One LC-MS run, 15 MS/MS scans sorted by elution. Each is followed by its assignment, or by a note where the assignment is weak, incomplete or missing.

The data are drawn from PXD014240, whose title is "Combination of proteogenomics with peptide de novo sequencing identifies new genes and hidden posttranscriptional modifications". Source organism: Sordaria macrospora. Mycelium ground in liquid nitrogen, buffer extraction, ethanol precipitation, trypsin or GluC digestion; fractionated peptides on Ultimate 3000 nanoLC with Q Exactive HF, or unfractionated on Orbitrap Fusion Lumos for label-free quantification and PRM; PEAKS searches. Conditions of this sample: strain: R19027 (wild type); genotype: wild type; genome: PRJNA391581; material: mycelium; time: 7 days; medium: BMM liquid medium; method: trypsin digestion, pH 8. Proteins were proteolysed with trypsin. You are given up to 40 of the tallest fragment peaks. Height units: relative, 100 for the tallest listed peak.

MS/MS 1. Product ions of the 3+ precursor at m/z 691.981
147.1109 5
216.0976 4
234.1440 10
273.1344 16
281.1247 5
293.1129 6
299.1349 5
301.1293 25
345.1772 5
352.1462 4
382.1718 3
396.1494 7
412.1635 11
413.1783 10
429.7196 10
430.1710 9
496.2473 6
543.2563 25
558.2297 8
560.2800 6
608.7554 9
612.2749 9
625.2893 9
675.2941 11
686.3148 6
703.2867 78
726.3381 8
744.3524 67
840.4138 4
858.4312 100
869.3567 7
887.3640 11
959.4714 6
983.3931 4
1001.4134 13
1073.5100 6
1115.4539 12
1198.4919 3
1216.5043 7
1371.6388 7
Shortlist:
#1 NPSNTSMTNIDGNHAQTGSK (prob. 0.60)
Fragment annotation:
147.1109 5 y1
216.0976 4 n/a
234.1440 10 y2
273.1344 16 n/a
281.1247 5 b3-18
293.1129 6 n/a
299.1349 5 b3
301.1293 25 n/a
345.1772 5 n/a
352.1462 4 n/a
382.1718 3 n/a
396.1494 7 b4-17
412.1635 11 n/a
413.1783 10 b4
429.7196 10 n/a
430.1710 9 n/a
496.2473 6 n/a
543.2563 25 n/a
558.2297 8 n/a
560.2800 6 n/a
608.7554 9 n/a
612.2749 9 n/a
625.2893 9 n/a
675.2941 11 n/a
686.3148 6 parent-17(3+)
703.2867 78 n/a
726.3381 8 n/a
744.3524 67 n/a
840.4138 4 n/a
858.4312 100 n/a
869.3567 7 n/a
887.3640 11 n/a
959.4714 6 n/a
983.3931 4 n/a
1001.4134 13 n/a
1073.5100 6 n/a
1115.4539 12 n/a
1198.4919 3 n/a
1216.5043 7 n/a
1371.6388 7 n/a

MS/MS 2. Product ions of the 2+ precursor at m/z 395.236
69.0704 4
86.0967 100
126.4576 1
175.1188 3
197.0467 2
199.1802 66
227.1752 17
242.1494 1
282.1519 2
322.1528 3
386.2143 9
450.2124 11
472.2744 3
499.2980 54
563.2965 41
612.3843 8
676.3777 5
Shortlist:
#1 LIALGM(ox)R (prob. 0.70)
Fragment annotation:
69.0704 4 n/a
86.0967 100 Imm-L/I
126.4576 1 n/a
175.1188 3 y1
197.0467 2 n/a
199.1802 66 a2
227.1752 17 b2
242.1494 1 internal ALG
282.1519 2 y5(2+)
322.1528 3 y2
386.2143 9 n/a
450.2124 11 n/a
472.2744 3 n/a
499.2980 54 y5-64
563.2965 41 y5
612.3843 8 y6-64
676.3777 5 y6

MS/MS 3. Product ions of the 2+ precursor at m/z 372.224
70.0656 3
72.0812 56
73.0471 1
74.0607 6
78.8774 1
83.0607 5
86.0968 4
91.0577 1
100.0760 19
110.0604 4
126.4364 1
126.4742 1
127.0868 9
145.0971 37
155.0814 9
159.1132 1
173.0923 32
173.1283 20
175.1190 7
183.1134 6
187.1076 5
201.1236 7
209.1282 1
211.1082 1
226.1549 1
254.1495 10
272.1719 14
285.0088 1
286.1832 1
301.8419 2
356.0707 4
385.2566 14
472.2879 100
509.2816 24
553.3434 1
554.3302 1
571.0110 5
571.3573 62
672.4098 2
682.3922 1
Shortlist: unknown

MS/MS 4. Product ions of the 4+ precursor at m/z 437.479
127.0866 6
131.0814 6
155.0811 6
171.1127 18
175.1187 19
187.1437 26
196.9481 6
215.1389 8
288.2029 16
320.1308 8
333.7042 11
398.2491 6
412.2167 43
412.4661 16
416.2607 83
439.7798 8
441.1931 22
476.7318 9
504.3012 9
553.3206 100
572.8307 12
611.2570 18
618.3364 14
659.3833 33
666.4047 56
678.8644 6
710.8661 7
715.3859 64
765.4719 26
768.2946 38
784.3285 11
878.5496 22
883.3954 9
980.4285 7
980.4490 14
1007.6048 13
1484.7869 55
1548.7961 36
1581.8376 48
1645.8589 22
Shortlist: no reliable match

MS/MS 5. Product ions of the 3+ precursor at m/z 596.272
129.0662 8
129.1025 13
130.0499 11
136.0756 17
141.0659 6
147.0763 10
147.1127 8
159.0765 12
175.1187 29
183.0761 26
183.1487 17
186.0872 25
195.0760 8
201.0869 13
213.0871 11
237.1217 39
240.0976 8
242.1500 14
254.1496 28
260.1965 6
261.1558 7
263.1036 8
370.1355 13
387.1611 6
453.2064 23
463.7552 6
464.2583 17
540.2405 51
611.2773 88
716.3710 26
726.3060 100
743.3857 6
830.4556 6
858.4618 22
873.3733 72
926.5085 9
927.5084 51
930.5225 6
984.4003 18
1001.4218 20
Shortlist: no peptide assigned

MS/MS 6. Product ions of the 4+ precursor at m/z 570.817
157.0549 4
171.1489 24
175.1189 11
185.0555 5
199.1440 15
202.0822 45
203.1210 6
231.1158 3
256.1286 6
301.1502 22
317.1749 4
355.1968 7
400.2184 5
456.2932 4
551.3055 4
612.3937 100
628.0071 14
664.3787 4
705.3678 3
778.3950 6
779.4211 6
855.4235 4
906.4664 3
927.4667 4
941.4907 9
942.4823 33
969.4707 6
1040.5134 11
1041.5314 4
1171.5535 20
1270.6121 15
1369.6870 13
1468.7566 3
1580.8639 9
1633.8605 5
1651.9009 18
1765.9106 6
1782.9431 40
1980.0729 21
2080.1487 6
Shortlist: none found
Seems to contain ions of: SNVVVMAATNRPNSIDPALRR [z=4] - y1 175.1189, b2 202.0822, b3 301.1502, b4 400.2184, y5 612.3937, y14 1580.8639, y15 1651.9009, y16 1782.9431, y19 2080.1487

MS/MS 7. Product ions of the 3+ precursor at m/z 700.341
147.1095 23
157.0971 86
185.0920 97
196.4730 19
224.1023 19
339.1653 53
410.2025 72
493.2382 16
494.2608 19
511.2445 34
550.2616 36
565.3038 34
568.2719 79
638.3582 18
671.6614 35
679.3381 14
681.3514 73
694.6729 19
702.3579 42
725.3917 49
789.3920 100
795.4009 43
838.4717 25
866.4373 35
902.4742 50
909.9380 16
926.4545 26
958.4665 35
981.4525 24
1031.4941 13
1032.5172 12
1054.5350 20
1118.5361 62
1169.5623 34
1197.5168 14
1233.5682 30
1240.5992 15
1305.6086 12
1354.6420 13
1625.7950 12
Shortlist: unidentified

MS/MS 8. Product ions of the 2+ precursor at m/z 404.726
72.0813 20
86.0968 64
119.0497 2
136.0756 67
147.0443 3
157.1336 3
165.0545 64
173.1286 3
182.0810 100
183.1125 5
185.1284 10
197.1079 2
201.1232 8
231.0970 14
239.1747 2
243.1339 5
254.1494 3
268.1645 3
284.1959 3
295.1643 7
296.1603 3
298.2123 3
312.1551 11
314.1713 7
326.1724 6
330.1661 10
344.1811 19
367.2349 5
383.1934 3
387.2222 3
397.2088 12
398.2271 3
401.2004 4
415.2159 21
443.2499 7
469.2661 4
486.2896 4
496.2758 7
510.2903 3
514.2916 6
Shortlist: unassigned

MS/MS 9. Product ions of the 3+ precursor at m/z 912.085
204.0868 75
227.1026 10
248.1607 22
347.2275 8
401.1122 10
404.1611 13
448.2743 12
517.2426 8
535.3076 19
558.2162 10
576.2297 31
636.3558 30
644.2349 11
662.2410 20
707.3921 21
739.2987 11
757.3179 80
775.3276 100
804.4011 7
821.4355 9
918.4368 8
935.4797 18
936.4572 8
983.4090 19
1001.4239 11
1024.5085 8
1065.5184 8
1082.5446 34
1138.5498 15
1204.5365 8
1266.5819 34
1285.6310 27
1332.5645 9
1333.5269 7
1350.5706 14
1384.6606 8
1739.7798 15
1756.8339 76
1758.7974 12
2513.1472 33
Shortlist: unassigned

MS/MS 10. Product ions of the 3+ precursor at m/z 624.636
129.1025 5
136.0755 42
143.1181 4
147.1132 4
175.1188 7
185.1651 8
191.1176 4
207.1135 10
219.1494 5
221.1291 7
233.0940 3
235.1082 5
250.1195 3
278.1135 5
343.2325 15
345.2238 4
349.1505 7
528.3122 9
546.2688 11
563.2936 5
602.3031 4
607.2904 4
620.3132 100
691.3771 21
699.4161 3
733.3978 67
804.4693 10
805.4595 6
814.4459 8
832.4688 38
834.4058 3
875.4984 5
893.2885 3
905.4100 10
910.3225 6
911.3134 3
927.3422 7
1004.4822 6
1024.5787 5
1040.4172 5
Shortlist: unassigned

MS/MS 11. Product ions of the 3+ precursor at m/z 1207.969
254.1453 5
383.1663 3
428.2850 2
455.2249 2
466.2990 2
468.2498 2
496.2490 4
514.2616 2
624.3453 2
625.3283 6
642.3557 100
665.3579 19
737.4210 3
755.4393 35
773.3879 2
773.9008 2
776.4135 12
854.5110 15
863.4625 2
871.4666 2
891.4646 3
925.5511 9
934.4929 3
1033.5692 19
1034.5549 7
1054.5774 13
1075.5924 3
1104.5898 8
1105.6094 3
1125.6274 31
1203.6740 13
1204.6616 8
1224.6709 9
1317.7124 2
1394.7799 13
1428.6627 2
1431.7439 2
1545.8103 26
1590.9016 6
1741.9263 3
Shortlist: no confident match

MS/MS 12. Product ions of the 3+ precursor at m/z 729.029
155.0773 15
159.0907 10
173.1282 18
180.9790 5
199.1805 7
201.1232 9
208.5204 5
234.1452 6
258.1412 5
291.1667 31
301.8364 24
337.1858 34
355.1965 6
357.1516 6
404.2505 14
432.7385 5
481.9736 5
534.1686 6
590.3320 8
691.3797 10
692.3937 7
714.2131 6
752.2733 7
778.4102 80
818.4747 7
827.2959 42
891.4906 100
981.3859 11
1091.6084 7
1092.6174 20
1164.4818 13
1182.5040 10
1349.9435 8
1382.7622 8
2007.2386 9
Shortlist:
#1 RHIHEEHQPSIVMYHGSK (prob. 0.55)
Fragment annotation:
155.0773 15 n/a
159.0907 10 n/a
173.1282 18 n/a
180.9790 5 n/a
199.1805 7 n/a
201.1232 9 n/a
208.5204 5 n/a
234.1452 6 y2
258.1412 5 n/a
291.1667 31 y3
301.8364 24 n/a
337.1858 34 b5(2+)
355.1965 6 n/a
357.1516 6 n/a
404.2505 14 n/a
432.7385 5 n/a
481.9736 5 n/a
534.1686 6 n/a
590.3320 8 n/a
691.3797 10 n/a
692.3937 7 n/a
714.2131 6 n/a
752.2733 7 n/a
778.4102 80 n/a
818.4747 7 n/a
827.2959 42 n/a
891.4906 100 n/a
981.3859 11 n/a
1091.6084 7 n/a
1092.6174 20 n/a
1164.4818 13 n/a
1182.5040 10 n/a
1349.9435 8 n/a
1382.7622 8 n/a
2007.2386 9 n/a

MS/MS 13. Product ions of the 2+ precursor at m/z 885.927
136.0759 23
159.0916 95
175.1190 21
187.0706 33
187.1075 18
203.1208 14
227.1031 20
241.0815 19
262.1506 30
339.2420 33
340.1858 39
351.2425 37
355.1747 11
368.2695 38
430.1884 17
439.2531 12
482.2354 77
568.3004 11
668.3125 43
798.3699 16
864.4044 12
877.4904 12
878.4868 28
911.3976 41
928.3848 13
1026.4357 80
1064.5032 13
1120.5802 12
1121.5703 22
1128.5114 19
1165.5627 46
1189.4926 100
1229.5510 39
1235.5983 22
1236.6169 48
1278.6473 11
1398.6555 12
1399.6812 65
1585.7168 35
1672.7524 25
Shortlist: unassigned

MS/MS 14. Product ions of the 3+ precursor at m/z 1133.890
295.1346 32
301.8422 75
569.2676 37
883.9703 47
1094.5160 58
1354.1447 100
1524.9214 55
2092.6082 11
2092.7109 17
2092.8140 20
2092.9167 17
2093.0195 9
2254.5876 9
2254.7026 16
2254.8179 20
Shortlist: unknown

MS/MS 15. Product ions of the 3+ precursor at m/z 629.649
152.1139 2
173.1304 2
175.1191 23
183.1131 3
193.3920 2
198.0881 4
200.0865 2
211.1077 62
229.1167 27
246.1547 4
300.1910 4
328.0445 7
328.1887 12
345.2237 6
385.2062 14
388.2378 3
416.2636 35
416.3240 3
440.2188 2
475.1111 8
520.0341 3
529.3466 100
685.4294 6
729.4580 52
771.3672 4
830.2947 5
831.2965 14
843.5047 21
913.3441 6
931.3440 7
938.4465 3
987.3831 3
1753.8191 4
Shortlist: not identified